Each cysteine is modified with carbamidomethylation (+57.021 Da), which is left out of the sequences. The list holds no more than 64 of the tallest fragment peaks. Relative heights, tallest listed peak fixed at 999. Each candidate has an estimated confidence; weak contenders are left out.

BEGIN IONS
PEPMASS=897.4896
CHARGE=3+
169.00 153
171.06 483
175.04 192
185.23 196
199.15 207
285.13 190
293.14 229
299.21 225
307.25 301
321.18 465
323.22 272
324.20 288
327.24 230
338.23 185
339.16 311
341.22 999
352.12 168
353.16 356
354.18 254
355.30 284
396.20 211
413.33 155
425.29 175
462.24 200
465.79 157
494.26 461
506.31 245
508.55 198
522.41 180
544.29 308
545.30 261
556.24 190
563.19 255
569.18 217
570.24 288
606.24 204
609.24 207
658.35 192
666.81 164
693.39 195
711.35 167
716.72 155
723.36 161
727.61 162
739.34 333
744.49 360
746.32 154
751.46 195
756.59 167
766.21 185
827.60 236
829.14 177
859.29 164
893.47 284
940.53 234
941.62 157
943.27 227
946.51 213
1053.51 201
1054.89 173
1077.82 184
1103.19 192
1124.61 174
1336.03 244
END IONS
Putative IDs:
- QLSGTSFATPVVSGVAALLM(ox)SLQLQR (confidence 0.60)
- something unlisted (confidence 0.40)
Measured neutral mass: 2689.447 Da
Assigned peaks: 175.04 = y_1, 285.13 = y_2-H2O, 544.29 = y_4, 556.24 = b_6-H2O, 666.81 = b_14 2+, 693.39 = a_7, 716.72 = b_15 2+, 744.49 = y_6, 893.47 = b_9

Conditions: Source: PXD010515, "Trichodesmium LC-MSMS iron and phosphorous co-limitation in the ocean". The sample material stems from Trichodesmium erythraeum IMS101. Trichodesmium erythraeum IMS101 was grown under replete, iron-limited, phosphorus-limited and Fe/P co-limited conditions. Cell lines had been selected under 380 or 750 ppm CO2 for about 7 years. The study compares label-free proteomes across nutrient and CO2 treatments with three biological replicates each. Recorded for this sample: strain: IMS101. Proteolysis: trypsin. The instrument in this experiment was Orbitrap Fusion. Fragment masses are of low resolution, good to about 0.5 m/z.